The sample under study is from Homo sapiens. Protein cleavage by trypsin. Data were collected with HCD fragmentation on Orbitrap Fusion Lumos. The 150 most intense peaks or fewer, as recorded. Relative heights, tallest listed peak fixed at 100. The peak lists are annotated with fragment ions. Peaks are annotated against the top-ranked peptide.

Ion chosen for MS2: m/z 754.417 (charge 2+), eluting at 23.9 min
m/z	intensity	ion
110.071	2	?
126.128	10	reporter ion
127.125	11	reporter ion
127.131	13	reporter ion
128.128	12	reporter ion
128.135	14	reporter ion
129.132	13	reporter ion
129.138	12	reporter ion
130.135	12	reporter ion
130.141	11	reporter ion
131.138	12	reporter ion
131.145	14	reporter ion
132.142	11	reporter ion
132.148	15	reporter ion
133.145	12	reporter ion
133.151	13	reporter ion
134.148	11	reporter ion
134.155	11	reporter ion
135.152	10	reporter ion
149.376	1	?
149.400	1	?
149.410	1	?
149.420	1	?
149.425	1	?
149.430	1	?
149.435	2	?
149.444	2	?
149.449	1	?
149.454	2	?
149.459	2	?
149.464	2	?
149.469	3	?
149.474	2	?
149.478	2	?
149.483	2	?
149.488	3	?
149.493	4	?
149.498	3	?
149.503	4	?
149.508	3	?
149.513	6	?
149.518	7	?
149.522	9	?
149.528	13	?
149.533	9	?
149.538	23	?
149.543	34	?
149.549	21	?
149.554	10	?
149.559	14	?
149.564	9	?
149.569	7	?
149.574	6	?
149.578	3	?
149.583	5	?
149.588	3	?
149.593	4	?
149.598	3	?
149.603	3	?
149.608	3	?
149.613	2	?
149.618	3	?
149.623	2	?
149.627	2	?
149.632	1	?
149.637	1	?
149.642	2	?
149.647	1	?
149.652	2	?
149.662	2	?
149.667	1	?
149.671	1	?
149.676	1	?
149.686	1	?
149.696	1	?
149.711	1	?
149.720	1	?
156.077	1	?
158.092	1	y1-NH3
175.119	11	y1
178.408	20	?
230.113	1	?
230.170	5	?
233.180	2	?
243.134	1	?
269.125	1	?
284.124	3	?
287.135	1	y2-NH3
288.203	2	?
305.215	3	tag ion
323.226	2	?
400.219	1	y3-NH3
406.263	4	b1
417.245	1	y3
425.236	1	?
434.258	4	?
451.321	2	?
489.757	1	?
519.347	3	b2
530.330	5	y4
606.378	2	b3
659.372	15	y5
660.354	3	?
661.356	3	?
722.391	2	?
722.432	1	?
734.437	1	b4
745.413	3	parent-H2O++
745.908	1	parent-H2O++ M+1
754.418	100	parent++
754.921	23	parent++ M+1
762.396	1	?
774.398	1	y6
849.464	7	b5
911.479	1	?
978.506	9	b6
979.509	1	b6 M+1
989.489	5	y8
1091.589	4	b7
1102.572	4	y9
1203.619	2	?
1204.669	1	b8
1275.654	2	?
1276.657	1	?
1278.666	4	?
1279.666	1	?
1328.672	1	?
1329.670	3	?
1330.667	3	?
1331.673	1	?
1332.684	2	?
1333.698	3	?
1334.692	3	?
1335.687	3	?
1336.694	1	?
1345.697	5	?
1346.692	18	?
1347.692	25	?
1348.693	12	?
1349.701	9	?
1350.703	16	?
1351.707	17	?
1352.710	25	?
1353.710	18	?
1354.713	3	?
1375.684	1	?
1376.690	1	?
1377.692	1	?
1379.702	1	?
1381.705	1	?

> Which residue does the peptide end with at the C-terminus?
R = arginine.

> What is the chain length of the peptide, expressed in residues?
Its length is 10 residues.

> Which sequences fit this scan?
(+304.21)-TISQDEILER
Certainty: very high, 99%

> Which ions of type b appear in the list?
b1, b2, b3, b4, b5, b6, b7 and b8.